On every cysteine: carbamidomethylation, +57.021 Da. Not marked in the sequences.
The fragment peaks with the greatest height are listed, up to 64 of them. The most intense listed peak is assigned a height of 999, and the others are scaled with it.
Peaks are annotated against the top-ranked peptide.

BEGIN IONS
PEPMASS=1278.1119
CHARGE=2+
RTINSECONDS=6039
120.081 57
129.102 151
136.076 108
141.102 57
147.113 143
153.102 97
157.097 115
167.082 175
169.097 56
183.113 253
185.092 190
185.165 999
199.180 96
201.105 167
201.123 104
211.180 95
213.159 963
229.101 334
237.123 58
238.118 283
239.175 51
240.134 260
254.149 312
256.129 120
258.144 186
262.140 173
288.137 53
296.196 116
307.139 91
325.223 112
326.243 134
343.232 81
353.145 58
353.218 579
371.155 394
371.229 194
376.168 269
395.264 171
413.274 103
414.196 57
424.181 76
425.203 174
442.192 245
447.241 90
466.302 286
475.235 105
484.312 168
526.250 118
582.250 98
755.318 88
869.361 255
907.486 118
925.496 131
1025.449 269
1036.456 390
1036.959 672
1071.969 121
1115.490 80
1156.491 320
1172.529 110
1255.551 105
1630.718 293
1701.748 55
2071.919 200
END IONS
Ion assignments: {"y1+ +K": 147.113, "y2+ +D": 262.140, "y3+ +Y": 425.203, "y4+ +T": 526.250, "y6+ +ND": 755.318, "y7+ +N": 869.361, "y9+ +GV": 1025.449, "y10+ +M": 1156.491, "y11+ +V": 1255.551, "y14+ +PMF": 1630.718, "y15+ +A": 1701.748, "y19+": 2071.919, "y19++": 1036.456, "y20++ +A": 1071.969, "y21++ +S": 1115.490, "b2+ +VI": 213.159, "b3+ +I": 326.243, "b4+ +S": 413.274, "b5+ +A": 484.312, "b10+": 925.496, "y1-H2O+": 129.102, "b4-H2O+": 395.264, "b5-H2O+": 466.302, "b10-H2O+": 907.486, "a2+": 185.165, "internal AP-CO": 141.102, "internal GV": 157.097, "internal PS-H2O": 167.082, "internal AP": 169.097, "internal IS-H2O": 183.113, "internal PS": 185.092, "internal PM-CO": 201.105, "internal IS": 201.123, "internal PM": 229.101, "internal SAP-H2O": 238.118, "internal SAP": 256.129, "internal VMG": 288.137, "internal PSAD": 371.155, "internal PMF": 376.168, "internal PSADA": 442.192, "internal PMFV": 475.235, "immonium F": 120.081, "immonium Y": 136.076, "y19++ 13C": 1036.959}
Candidate: VIISAPSADAPMFVMGVNNDTYDK, probability 0.99
Mods: none | Monoisotopic mass: 2554.2084 Da | Matched intensity: 78% | Cleavages seen: 15 of 23 | Neutral mass: 2554.209 Da

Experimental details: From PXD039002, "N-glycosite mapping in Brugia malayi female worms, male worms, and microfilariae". Biological source: Brugia malayi. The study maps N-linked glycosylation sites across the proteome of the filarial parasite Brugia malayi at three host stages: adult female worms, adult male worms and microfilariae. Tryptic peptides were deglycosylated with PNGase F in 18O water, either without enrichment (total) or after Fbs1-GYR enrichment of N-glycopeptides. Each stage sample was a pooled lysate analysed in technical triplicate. Sample details: material: whole worms; time: adult female; treatment: PNGase F deglycosylation in 18O water; extract: total tryptic peptides (no enrichment). Digested with trypsin. Spectra were recorded on Q Exactive using HCD fragmentation.